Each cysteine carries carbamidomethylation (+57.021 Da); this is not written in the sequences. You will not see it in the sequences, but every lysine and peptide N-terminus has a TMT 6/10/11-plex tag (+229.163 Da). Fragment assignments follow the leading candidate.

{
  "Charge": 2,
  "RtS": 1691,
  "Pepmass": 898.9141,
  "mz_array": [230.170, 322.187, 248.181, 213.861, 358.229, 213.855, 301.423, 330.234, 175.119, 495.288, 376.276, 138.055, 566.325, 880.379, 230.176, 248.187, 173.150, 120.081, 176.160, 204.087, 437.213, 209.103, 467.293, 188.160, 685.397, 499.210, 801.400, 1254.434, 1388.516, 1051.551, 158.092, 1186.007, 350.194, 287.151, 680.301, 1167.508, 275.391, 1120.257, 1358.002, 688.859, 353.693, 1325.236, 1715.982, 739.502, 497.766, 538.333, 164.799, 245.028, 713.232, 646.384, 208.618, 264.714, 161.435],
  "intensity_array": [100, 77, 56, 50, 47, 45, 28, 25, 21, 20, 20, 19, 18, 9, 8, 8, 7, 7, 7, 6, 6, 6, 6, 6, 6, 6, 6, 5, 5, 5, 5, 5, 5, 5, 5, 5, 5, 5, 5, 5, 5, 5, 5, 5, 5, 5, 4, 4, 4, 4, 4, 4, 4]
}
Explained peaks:
120.081,immonium F
158.092,y1-NH3
175.119,y1
230.170,whole tag
322.187,y2
330.234,a1
358.229,b1
437.213,y3
467.293,a2
495.288,b2
538.333,a3
566.325,b3
680.301,y5
880.379,y7
1167.508,y10-CH4SO
Sequences that fit:
1. QHAFGM[Oxidation]AENEDFR, probability 99%
Modified residues: oxidation on M6; Monoisotopic mass: 1795.8151 Da; Mass error: -0.8 ppm; Matched intensity: 48%; Bonds covered: 8 of 12; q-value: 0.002; Protein match: Synapsin-2 (Syn2, Q64332); Taxon: Mus musculus; Order not shown by the fragments: F4-M6, A7-E8, N9-E10

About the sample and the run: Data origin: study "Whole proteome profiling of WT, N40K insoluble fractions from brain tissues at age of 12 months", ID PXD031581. Taxonomy: Mus musculus. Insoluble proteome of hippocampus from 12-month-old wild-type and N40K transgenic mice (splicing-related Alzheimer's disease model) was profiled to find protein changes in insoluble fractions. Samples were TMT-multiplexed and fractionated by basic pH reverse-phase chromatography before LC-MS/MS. Experimental condition: run type: fraction series; material: hippocampus; time: 12 months of age; extract: RIPA-insoluble fraction (8 M urea, 2% SDS); tmt mix: wild type and N40K transgenic; fraction: 34. Cleavage enzyme: trypsin. These are HCD spectra acquired on Q Exactive HF.